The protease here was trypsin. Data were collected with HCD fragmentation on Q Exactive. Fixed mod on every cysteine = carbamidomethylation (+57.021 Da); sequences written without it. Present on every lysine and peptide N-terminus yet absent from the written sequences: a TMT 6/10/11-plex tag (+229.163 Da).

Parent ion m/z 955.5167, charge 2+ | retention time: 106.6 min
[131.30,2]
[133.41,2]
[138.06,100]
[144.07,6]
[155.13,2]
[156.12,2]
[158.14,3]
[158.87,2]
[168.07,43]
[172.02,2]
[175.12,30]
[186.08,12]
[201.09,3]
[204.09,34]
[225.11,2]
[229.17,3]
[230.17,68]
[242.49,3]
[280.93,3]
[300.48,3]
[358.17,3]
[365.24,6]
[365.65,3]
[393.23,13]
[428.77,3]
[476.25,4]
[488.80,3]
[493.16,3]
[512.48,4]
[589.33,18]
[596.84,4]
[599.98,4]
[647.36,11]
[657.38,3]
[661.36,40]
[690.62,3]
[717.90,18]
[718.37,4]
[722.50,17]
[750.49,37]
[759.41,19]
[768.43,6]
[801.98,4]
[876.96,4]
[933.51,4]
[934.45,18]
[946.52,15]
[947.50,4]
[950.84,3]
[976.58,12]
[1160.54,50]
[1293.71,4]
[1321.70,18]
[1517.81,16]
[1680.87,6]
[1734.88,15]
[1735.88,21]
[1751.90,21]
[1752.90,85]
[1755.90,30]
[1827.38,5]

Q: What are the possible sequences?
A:
1. YKPESEELTAER, 0.99

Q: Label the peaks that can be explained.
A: y1 +R = 175.12 | y4 +TAE = 476.25 | y5 +L = 589.33 | y6 +E = 718.37 | y8 +SE = 934.45 | y10 +PE = 1160.54 | y11 +K = 1517.81 | b1 +Y = 393.23 | b2 +K = 750.49 | b4 +PE = 976.58 | b6^2 +SE = 596.84 | b7 +E = 1321.70 | b7^2 = 661.36 | b8^2 +L = 717.90 | b9^2 +T = 768.43 | y3-NH3 = 358.17 | a1 = 365.24 | a2 = 722.50 | a7 = 1293.71 | precursor-H2O^2 = 946.52 | int. AE = 201.09 | cleaved tag = 230.17